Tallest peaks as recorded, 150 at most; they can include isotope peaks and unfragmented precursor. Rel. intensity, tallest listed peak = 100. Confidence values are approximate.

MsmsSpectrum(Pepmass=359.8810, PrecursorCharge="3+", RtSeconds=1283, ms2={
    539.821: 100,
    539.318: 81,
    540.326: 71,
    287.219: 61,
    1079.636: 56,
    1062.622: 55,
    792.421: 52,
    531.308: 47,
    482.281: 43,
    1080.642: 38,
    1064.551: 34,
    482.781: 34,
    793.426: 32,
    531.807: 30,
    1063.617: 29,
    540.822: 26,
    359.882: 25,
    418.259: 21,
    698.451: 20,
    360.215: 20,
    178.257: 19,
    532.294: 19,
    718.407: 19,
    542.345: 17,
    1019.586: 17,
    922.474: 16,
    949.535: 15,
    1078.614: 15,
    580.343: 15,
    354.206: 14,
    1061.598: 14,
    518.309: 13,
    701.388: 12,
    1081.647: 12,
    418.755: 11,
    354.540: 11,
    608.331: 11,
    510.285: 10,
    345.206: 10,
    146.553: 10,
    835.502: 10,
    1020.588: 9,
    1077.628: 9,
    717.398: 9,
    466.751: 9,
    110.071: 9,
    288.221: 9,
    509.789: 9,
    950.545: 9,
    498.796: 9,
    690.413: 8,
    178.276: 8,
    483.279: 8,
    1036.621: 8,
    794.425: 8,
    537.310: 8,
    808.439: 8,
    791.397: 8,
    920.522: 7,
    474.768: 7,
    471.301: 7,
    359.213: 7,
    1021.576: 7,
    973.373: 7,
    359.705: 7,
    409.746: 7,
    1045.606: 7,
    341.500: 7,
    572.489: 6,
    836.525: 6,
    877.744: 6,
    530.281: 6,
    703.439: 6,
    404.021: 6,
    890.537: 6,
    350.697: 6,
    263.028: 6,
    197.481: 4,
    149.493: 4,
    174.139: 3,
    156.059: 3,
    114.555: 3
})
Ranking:
1) LRSPARHQL (99%)
PTMs: none; Formula: C46H80N18O12; Precursor mass error: +0.8 ppm; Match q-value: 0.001; Protein match: Clustered mitochondria protein homolog (CLUH, O75153); Observed mass: 1076.621 Da
Assignments:
  808.439 y7
  608.331 z5
  792.421 z7
  474.768 z8++
  409.746 b7++
  287.219 c2
  471.301 c4
  542.345 c5
  698.451 c6
  835.502 c7
  418.259 c7++
  482.281 c8++
  793.426 z7+H
  949.535 z8+H
  354.206 precursor-NH3+++
  359.882 precursor+++
  539.318 precursor++
  1077.628 precursor
  110.071 Imm-H
  288.221 c2 13C
  354.540 precursor-NH3+++ 13C
  360.215 precursor+++ 13C
  482.781 c8++ 13C
  483.279 c8++ 13C2
  539.821 precursor++ 13C
  540.326 precursor++ 13C2
  540.822 precursor++ 13C3
  794.425 z7+H 13C
  950.545 z8+H 13C

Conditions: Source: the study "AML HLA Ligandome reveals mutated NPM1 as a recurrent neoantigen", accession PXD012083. The sample originates from Homo sapiens. Sample conditions: clinical group: acute myeloid leukemia; extract: HLA-bound peptides (immunoprecipitation). Was there a digestion step? No, the peptides were measured without protease treatment. Fragmentation was done with EThcD.